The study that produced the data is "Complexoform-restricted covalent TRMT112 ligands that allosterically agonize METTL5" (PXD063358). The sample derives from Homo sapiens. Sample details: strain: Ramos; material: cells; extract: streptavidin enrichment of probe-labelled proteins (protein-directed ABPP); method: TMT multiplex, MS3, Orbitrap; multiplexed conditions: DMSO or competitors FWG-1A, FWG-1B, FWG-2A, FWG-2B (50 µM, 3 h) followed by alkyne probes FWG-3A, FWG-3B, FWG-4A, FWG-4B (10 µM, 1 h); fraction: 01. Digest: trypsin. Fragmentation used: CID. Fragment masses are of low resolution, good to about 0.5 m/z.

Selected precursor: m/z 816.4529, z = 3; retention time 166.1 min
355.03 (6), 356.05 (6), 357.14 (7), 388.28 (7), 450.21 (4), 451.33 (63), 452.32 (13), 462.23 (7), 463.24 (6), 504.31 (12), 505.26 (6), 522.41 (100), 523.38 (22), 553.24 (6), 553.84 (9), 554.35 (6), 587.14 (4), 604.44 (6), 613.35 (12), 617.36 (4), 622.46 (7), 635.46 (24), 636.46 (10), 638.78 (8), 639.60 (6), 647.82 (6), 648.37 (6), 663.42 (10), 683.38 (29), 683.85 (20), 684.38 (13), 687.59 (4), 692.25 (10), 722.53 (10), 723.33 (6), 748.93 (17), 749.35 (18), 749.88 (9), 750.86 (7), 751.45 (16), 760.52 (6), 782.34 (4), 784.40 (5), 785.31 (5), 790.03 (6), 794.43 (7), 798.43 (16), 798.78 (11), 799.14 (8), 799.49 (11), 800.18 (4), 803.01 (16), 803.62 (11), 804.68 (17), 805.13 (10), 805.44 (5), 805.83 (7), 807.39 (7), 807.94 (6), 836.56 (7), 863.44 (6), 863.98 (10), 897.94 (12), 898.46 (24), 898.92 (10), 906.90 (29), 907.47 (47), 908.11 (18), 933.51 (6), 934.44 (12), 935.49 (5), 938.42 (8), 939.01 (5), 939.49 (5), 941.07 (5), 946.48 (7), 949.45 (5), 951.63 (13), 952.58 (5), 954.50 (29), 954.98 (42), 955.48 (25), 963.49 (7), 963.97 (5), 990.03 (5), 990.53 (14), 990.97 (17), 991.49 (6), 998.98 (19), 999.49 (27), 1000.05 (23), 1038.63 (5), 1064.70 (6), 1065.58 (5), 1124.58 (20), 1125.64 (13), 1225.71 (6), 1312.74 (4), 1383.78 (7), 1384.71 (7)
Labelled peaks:
451.33 → y1
452.32 → y1 iso1
504.31 → y2-18
505.26 → y2-18 iso1
522.41 → y2
523.38 → y2 iso1
613.35 → b8^2
635.46 → y3
636.46 → y3 iso1
663.42 → b3
683.38 → b10-18^2
692.25 → b10^2
722.53 → y4
749.35 → b11^2
836.56 → y5
897.94 → b14-18^2
906.90 → b14^2
933.51 → y6-18
934.44 → y6-17
935.49 → y6-17 iso1
938.42 → b5
951.63 → y6
952.58 → y6 iso1
954.98 → b15-18^2
999.49 → b16^2
1064.70 → y7
1065.58 → y7 iso1
1124.58 → b7
1125.64 → b7 iso1
1225.71 → b8
1312.74 → b9
1383.78 → b10
1384.71 → b10 iso1
Candidate: [TMTpro]-MNLFQSVTSALDNSLAK[TMTpro], very high, 99%
Calculated mass: 2446.3387 Da | Precursor mass error: -0.7 ppm | Bond coverage: 12 of 16 | Protein: 2-oxoisovalerate dehydrogenase subunit beta, mitochondrial (BCKDHB, P21953) | Species: Homo sapiens | Precursor neutral mass: 2446.337 Da | Order not shown by the fragments: M1-L3, F4-Q5, S6-V7